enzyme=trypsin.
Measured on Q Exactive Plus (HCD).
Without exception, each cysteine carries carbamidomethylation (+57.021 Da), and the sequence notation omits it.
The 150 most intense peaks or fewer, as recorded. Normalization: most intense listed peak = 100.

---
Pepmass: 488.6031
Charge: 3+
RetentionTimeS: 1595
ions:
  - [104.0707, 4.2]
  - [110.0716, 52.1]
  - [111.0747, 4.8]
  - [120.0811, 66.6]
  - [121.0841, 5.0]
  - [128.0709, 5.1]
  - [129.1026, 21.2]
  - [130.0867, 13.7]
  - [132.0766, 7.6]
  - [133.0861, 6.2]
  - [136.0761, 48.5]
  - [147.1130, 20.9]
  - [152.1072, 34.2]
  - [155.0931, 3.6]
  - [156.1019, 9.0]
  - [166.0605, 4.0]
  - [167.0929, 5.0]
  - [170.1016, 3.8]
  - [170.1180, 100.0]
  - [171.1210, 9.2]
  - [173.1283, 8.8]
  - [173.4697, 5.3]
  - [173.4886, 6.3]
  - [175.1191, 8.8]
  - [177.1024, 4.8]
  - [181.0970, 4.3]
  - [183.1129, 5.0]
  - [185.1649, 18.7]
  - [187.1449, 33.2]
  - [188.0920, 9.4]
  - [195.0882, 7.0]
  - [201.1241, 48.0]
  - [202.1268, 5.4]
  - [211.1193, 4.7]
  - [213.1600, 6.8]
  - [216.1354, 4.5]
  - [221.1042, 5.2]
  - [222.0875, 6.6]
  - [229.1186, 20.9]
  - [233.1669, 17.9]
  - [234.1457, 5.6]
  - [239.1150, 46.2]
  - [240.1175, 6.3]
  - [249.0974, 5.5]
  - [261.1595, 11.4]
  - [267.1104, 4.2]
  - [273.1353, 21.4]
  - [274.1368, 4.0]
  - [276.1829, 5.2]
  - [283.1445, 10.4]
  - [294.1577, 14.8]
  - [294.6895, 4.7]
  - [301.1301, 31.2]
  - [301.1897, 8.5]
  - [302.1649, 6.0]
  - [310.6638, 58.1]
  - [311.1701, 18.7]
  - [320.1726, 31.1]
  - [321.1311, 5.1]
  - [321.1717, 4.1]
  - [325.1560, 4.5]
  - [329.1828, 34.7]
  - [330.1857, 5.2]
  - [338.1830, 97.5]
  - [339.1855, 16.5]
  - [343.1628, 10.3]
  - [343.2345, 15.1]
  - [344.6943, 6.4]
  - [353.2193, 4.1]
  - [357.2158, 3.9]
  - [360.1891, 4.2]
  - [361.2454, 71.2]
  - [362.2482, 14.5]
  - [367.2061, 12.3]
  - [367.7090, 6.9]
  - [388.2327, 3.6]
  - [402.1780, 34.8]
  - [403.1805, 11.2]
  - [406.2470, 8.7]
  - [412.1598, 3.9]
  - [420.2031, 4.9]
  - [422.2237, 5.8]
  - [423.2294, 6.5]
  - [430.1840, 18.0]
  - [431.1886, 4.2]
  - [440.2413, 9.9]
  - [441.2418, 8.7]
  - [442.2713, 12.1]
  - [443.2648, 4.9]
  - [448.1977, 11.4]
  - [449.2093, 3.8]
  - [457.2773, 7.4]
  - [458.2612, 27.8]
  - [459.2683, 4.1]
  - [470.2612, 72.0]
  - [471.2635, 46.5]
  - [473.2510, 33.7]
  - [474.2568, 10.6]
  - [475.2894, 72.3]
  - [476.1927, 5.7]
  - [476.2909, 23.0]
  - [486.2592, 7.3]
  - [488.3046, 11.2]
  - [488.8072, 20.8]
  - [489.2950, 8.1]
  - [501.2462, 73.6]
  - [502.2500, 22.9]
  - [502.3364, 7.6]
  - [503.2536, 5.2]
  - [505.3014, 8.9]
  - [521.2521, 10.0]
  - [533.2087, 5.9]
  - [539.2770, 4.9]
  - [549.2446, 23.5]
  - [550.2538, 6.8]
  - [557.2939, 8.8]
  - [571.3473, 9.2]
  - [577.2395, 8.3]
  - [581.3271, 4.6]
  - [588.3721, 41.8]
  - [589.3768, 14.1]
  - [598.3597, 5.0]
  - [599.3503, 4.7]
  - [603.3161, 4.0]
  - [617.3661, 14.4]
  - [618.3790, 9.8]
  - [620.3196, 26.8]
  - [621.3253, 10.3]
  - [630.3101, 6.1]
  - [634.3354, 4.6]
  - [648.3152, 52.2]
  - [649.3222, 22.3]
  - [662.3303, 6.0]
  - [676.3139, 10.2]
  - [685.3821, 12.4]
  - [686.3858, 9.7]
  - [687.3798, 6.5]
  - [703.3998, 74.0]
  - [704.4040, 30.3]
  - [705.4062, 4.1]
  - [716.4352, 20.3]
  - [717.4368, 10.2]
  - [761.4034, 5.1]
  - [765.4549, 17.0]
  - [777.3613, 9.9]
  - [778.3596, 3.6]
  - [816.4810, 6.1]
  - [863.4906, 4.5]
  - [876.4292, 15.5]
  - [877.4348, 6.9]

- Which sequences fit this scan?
  VTHYFIDLNK(hib)K (prob. 0.90)

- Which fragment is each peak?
  110.0716 [imm H], 111.0747 [imm H M+1], 120.0811 [imm F], 121.0841 [imm F M+1], 129.1026 [y1-H2O], 130.0867 [y1-NH3], 136.0761 [imm Y], 147.1130 [y1], 173.1283 [a2], 183.1129 [b2-H2O], 201.1241 [b2], 202.1268 [b2 M+1], 211.1193 [int(TH-CO)], 221.1042 [int(TH-H2O)], 229.1186 [int(ID)], 233.1669 [int(FI-CO)], 239.1150 [int(TH)], 240.1175 [int(TH) M+1], 261.1595 [int(FI)], 273.1353 [int(HY-CO)], 274.1368 [int(HY-CO) M+1], 294.6895 [y4^2], 301.1301 [int(HY)], 301.1897 [int(NK(hib)-CO)], 320.1726 [b3-H2O], 329.1828 [int(NK(hib))], 330.1857 [int(NK(hib)) M+1], 338.1830 [b3], 339.1855 [b3 M+1], 343.1628 [int(DLN)], 343.2345 [y2-H2O], 361.2454 [y2], 362.2482 [y2 M+1], 402.1780 [int(THY)], 403.1805 [int(THY) M+1], 448.1977 [int(HYF)], 457.2773 [y3-H2O], 458.2612 [y3-NH3], 459.2683 [y3-NH3 M+1], 473.2510 [a4], 474.2568 [a4 M+1], 475.2894 [y3], 476.2909 [y3 M+1], 486.2592 [b8-H2O^2], 501.2462 [b4], 502.2500 [b4 M+1], 503.2536 [b4 M+2], 549.2446 [int(THYF)], 557.2939 [int(DLNK(hib))], 571.3473 [y4-NH3], 588.3721 [y4], 589.3768 [y4 M+1], 620.3196 [a5], 621.3253 [a5 M+1], 630.3101 [b5-H2O], 648.3152 [b5], 649.3222 [b5 M+1], 703.3998 [y5], 704.4040 [y5 M+1], 705.4062 [y5 M+2], 761.4034 [b6], 816.4810 [y6], 876.4292 [b7], 877.4348 [b7 M+1]

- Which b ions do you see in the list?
  b2, b3, b4, b5, b6 and b7.

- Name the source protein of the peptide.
  Phytanoyl-CoA hydroxylase-interacting protein (Phyhip, Q8K0S0), residues 34 to 44.

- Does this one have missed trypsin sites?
  It has none.

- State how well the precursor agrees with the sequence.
  Computed m/z 488.6013, giving +3.7 ppm error.